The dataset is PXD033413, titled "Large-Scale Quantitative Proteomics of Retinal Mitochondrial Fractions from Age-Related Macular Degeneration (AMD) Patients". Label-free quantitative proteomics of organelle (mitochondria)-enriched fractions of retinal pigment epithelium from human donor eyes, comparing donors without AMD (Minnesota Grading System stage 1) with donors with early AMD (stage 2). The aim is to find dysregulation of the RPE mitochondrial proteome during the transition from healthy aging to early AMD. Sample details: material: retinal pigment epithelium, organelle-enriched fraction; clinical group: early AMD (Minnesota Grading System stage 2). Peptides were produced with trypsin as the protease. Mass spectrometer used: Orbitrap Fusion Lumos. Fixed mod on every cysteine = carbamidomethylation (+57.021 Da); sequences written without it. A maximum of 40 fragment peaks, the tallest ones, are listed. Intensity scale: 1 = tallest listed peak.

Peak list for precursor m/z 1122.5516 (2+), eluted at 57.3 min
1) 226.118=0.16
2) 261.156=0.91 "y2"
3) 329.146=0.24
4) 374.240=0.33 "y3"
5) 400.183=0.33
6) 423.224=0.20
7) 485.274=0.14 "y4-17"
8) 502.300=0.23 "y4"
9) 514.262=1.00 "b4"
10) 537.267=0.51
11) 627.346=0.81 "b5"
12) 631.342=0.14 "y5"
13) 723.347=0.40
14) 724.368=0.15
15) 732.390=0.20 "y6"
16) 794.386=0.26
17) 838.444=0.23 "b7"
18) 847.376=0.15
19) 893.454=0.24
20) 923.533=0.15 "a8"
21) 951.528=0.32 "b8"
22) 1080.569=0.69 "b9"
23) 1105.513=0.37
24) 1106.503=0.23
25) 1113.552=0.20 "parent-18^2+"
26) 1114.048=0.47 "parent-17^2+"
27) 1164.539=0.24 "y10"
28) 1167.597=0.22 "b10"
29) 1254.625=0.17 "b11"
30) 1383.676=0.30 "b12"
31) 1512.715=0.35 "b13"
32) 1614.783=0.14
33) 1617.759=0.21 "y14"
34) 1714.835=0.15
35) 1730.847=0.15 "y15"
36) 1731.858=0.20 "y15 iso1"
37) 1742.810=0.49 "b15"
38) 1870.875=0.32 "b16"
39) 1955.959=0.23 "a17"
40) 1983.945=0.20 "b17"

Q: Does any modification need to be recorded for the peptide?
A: None.

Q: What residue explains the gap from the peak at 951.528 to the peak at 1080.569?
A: The residue mass of glutamate (E) is 129.043, which matches the gap of 129.041.

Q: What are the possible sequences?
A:
1. IREDLPNLESSEETEQINK [secure, 99%]